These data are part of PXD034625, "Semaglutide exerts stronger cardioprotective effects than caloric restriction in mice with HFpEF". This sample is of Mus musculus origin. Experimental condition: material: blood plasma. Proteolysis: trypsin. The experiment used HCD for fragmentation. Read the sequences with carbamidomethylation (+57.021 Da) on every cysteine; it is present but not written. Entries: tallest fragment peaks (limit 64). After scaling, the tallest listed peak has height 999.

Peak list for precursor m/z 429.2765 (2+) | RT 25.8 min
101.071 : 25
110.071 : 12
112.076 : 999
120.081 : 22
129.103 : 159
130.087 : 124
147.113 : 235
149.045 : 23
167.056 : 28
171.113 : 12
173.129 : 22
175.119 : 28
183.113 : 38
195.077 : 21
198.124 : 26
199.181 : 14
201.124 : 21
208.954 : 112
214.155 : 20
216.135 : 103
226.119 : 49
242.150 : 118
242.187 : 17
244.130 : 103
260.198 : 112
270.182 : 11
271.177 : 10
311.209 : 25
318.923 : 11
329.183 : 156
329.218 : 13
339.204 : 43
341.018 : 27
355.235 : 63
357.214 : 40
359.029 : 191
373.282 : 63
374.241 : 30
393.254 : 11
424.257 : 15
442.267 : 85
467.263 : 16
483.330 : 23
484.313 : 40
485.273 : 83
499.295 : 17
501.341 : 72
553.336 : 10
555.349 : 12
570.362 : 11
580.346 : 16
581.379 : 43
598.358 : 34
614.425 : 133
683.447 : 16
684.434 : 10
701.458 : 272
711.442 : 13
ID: [Formyl]-KSIQIIK 0.80 or K[Formyl]SIQIIK 0.05
Fragment ions (top candidate): imm(Q) = 101.07, a1 = 129.10, y1-NH3 = 130.09, y1 = 147.11, internal SI-CO = 173.13, internal SI-H2O = 183.11, internal SI = 201.12, internal IQ-CO = 214.16, a2 = 216.14, b2-H2O = 226.12, internal IQ = 242.15, y2-H2O = 242.19, b2 = 244.13, y2 = 260.20, internal SIQ = 329.18, a3 = 329.22, b3-H2O = 339.20, internal IQI = 355.24, b3 = 357.21, y3 = 373.28, internal SIQI = 442.27, b4-H2O = 467.26, y4-H2O = 483.33, y4-NH3 = 484.31, b4 = 485.27, y4 = 501.34, a5 = 570.36, b5-H2O = 580.35, b5 = 598.36, y5 = 614.43, y6-H2O = 683.45, y6-NH3 = 684.43, y6 = 701.46, b6 = 711.44